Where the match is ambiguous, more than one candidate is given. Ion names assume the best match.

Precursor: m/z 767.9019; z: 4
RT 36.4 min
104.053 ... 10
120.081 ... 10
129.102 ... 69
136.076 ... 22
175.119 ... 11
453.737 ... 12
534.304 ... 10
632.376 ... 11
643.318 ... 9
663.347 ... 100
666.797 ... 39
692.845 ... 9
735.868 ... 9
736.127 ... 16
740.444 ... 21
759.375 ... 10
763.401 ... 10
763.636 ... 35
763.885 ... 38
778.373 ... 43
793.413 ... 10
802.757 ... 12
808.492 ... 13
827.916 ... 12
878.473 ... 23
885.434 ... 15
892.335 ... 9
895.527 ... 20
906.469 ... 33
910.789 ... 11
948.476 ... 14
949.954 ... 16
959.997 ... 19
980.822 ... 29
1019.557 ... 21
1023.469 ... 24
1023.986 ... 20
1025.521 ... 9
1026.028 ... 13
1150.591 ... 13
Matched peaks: [(104.05, "imm(M)"), (120.08, "imm(F)"), (136.08, "imm(Y)"), (175.12, "y1"), (453.74, "y7^2"), (663.35, "y5"), (692.85, "y11^2"), (763.40, "p-18^4"), (763.64, "p-17^4"), (763.89, "p-17^4+i"), (778.37, "y6"), (793.41, "b14^2"), (802.76, "b21^3"), (808.49, "b7"), (827.92, "y14^2"), (878.47, "b16^2"), (885.43, "y15^2"), (895.53, "b8"), (906.47, "y7"), (910.79, "y23^3"), (948.48, "y24^3"), (949.95, "y16^2"), (960.00, "b17^2"), (980.82, "y25^3"), (1019.56, "y8"), (1025.52, "b18^2"), (1026.03, "b18^2+i"), (1150.59, "y9")]
Matches: {"KPLLENLSKFEDNGVAYMIKDPEVYR": 0.99}
Modified residues: none
Molecular formula: C139H218N34O42S
Theoretical neutral mass: 3067.5689 Da
Backbone bonds with an ion: 17 of 25
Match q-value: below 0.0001
From protein: Ferredoxin--NADP reductase (Celly_0879, F0RD24)
Protein positions: 125-150
Measured neutral mass: 3067.578 Da
Residues the ladder does not order: L4-L7, K9-F10, N13-G14, P22-Y25

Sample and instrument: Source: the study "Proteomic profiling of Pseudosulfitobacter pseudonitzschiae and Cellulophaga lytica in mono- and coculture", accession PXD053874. The study covers Cellulophaga lytica and Pseudosulfitobacter pseudonitzschiae. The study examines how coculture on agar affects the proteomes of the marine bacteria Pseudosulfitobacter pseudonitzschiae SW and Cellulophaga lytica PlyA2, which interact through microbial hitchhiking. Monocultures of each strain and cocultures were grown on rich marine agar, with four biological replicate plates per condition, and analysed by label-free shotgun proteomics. The digesting enzyme was trypsin. Acquired on Orbitrap Exploris 480 with HCD.